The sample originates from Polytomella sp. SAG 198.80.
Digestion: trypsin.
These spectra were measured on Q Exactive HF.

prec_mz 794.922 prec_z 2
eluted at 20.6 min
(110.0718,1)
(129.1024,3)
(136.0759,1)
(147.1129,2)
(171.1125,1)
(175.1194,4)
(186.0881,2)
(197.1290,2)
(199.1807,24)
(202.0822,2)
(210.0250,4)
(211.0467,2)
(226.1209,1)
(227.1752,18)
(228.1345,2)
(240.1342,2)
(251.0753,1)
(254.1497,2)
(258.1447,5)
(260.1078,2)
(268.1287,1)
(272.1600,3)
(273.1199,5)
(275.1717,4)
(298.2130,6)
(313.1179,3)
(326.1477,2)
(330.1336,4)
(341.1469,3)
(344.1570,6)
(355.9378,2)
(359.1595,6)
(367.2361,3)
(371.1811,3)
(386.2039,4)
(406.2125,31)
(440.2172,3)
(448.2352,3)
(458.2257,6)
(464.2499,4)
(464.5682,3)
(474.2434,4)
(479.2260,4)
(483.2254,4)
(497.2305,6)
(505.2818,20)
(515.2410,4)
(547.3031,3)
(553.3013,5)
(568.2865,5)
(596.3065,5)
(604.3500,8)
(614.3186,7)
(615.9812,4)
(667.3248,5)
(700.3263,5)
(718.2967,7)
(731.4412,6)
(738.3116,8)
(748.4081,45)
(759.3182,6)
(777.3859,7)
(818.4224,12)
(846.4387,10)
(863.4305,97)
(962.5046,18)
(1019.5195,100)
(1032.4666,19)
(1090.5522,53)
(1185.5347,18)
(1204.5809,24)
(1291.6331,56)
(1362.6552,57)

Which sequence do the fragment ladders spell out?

Since the precursor at m/z 794.922 has charge 2+, its neutral mass is 1587.829 Da.

y ladder (C-terminus first), start = water + proton (19.018):
y1 147.1129: +128.0951 = K
y2 275.1717: +128.0588 = Q
y3 406.2125: +131.0408 = M
y4 505.2818: +99.0693 = V
y5 604.3500: +99.0682 = V
y7 748.4081: +144.0581 = a gap that fits G + S (order open)
y8 863.4305: +115.0224 = tentatively D
y9 962.5046: +99.0741 = V
y10 1019.5195: +57.0149 = G
y11 1090.5522: +71.0327 = A
y13 1291.6331: +201.0809 = a gap that fits N + S (order open)
Taking the last y ion from MH+ leaves 297.20 = a gap that this step does not resolve

The b-ion series, read from the N-terminus, with a start of 1.007 (one proton):
b2 227.1752: +226.1679 = tentatively L/I + L/I
b3 298.2130: +71.0378 = A

So far the sequence reads {226.1679}A{201.0809}AGV{115.0224}{144.0581}VVMQK, with masses in place of the unread parts.

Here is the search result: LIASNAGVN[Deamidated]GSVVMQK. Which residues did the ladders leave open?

226.1679: LI, 226.168 by calculation
201.0809: SN, 201.075 by calculation
115.0224: N[Deamidated], 115.027 by calculation
144.0581: GS, 144.053 by calculation
The whole peptide comes to 1587.829 Da, against 1587.829 measured.

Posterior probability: 0.99
Assignments: 147.1129 -> y1 +K, 275.1717 -> y2 +Q, 406.2125 -> y3 +M, 505.2818 -> y4 +V, 604.3500 -> y5 +V, 748.4081 -> y7 +GS, 863.4305 -> y8 +N[Deamidated], 962.5046 -> y9 +V, 1019.5195 -> y10 +G, 1090.5522 -> y11 +A, 1291.6331 -> y13 +SN, 227.1752 -> b2 +LI, 298.2130 -> b3 +A, 129.1024 -> y1-H2O, 258.1447 -> y2-NH3, 367.2361 -> b4-H2O, 553.3013 -> b6-NH3, 199.1807 -> a2, 186.0881 -> internal NA, 202.0822 -> internal SN, 228.1345 -> internal AGV, 254.1497 -> internal IAS-H2O, 260.1078 -> internal MQ, 272.1600 -> internal IAS, 273.1199 -> internal ASN, 344.1570 -> internal ASNA, 359.1595 -> internal VN[Deamidated]GS, 386.2039 -> internal IASN